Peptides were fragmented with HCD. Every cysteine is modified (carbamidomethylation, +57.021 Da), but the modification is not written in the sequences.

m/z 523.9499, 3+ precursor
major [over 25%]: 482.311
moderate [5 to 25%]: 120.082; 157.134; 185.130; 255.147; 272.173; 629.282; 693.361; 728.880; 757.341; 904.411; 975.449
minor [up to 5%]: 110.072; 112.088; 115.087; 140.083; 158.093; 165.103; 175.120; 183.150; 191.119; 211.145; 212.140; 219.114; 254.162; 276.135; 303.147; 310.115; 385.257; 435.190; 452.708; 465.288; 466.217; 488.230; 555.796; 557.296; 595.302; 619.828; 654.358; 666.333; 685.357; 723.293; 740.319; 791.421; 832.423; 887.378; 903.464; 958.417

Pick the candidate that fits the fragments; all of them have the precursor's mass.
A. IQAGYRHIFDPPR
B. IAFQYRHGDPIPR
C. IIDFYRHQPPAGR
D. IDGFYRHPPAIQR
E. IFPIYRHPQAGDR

B. Matches among the b and y ions: 3 for A, 11 for B, 2 for C, 2 for D and 2 for E.

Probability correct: 0.99
Ions assigned: {"y4": 482.31, "imm. F": 120.08, "y2-NH3": 255.15, "y2": 272.17, "a2": 157.13, "b2": 185.13, "y12++": 728.88, "y11++": 693.36, "y1": 175.12, "internal-FQ": 276.14, "y9++": 555.80, "imm. H": 110.07, "internal-AF-CO": 191.12, "y10++": 619.83, "internal-HGD": 310.12, "internal-RHGD": 466.22, "internal-PI-CO": 183.15, "internal-FQYR": 595.30, "y7": 791.42, "y1-NH3": 158.09, "internal-PI": 211.15, "y2-H2O": 254.16, "y6": 654.36, "y4-NH3": 465.29, "internal-AF": 219.11, "imm. R-NH3": 112.09, "y3": 385.26}